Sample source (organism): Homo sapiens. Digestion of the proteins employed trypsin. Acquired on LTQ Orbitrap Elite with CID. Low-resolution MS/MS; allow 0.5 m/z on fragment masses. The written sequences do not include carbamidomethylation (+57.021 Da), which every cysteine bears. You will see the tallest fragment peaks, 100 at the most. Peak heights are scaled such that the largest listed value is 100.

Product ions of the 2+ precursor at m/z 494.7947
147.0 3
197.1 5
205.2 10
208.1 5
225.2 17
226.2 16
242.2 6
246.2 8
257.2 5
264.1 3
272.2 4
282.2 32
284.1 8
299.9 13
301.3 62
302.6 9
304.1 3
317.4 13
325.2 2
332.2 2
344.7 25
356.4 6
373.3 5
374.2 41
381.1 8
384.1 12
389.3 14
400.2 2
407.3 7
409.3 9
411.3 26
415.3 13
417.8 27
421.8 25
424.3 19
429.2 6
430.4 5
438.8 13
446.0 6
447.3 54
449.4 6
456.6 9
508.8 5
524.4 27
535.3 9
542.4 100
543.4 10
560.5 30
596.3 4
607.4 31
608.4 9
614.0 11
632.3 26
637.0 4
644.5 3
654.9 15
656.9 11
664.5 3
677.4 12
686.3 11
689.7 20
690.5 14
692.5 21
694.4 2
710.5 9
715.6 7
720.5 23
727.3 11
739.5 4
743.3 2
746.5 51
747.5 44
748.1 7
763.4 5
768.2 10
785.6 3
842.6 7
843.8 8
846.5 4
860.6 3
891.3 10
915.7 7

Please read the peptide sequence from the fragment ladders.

Neutral precursor mass: 987.575 Da, from m/z 494.7947 at charge 2+.

y series, C-terminal end first, starting from the mass of water plus a proton (19.018):
y1 147.0: +128.0 = K/Q
y3 301.3: +154.3 = a gap that could be G + P
y5 542.4: +241.1 = a gap that could be K/Q + L/I
y6 689.7: +147.3 = F
y7 746.5: +56.8 = G
MH+ exceeds the last y ion by 242.1, corresponding to a gap that could be E + L/I, or K/Q + N

The b series is read from the N-terminus and starts from a proton (1.007):
b? 447.3: +446.3 = an unresolved gap
b? 560.5: +113.2 = L/I
b? 785.6: +225.1 = a gap that could be K/Q + P
b? 842.6: +57.0 = G
Last b ion to MH+ minus water: 128.0 = K/Q

The complement of y 301.3 lies 127.8 from b 560.5: K/Q
The complement of y 301.3 lies 97.3 from b 785.6: P

Result: <gap 242.1>GFL(K/Q)PG(K/Q), incomplete where a mass is shown. Leu and Ile weigh the same, so both are written L.

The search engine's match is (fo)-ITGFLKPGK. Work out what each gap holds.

Gap 242.1 -> (fo)-IT (242.127)
Total: 987.575 Da calculated, 987.575 Da from the precursor.

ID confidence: 90%
Interpreted peaks:
- 147.0: y1
- 301.3: y3
- 542.4: y5
- 689.7: y6
- 746.5: y7
- 374.2: y7^2
- 424.3: y8^2
- 447.3: b4
- 560.5: b5
- 785.6: b7
- 842.6: b8
- 284.1: y3-NH3
- 225.2: b2-H2O
- 282.2: b3-H2O
- 272.2: a3
- 543.4: y5 isotope